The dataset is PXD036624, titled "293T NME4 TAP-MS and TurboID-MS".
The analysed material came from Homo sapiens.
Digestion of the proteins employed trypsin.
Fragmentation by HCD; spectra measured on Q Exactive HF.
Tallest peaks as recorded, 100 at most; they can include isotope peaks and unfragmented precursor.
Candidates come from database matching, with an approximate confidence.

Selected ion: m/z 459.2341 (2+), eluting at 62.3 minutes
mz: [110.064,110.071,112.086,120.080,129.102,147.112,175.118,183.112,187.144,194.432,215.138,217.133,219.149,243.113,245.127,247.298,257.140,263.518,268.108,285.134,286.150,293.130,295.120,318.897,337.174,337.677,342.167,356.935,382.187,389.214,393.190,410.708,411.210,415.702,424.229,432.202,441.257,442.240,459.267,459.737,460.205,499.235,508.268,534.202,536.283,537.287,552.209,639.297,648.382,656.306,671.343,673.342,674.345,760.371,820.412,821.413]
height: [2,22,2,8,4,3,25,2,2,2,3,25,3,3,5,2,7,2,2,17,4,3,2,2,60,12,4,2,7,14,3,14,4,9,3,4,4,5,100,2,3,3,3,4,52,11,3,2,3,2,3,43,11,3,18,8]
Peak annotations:
- y1, 175.118
- y3, 389.214
- y4, 536.283
- y5, 673.342
- y5^2+, 337.174
- y6, 820.412
- y6^2+, 410.708
- b2, 245.127
- b3, 382.187
- a2, 217.133
- int(FH-CO), 257.140
- int(FH), 285.134
- int(FHF), 432.202
- imm(H), 110.071
- imm(R-NH3), 112.086
- imm(F), 120.080
- y5^2+ isotope, 337.677
- y6^2+ isotope, 411.210
- y4 isotope, 537.287
- y5 isotope, 674.345
- y6 isotope, 821.413
ID: PFHFVDR - 98%
Elemental formula: C44H60N12O10; Matched intensity: 64%; Bond coverage: 5 of 6; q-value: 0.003; Source protein: Small ribosomal subunit protein uS9m (MRPS9, P82933); Specificity: one end was not made by the enzyme; Order not shown by the fragments: V5-D6